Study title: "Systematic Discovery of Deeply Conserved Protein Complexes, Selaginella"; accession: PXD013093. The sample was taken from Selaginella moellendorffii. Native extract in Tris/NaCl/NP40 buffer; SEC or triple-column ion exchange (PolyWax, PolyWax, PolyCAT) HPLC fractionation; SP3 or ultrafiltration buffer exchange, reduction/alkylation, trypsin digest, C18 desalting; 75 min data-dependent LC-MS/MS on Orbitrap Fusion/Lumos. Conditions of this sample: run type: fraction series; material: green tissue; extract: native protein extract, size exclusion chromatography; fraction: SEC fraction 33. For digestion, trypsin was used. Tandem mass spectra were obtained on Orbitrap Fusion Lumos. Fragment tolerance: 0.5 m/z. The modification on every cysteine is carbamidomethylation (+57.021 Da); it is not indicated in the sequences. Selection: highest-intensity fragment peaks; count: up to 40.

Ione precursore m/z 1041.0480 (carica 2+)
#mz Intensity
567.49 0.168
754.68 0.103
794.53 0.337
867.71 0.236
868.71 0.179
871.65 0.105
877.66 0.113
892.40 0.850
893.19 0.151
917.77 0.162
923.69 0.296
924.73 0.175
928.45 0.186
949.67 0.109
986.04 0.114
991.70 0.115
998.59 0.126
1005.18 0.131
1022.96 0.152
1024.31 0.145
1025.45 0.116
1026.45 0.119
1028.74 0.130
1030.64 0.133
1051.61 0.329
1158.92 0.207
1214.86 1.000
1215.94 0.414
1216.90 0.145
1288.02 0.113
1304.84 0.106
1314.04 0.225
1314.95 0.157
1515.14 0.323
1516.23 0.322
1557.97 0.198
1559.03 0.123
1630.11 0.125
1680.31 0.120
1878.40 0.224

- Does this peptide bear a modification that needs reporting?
  No modifications to list.

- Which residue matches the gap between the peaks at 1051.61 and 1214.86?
  Taking the difference yields 163.25, in agreement with tyrosine (Y), residue mass 163.06.

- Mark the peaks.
  m/z 567.49: y5
m/z 794.53: y7
m/z 923.69: y8
m/z 1051.61: y9
m/z 1214.86: y10
m/z 1314.04: y11
m/z 1557.97: y13
m/z 871.65: y15(2+)
m/z 928.45: y16(2+)
m/z 867.71: b8
m/z 1030.64: b9
m/z 1158.92: b10
m/z 1288.02: b11
m/z 1515.14: b13
m/z 1878.40: b16
m/z 924.73: y8+i
m/z 1215.94: y10+i
m/z 1314.95: y11+i
m/z 1516.23: b13+i
m/z 1559.03: y13+i

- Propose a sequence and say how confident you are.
  LLLLADEVYQENIYAEGK
How sure: 0.99
Alternative assignments: none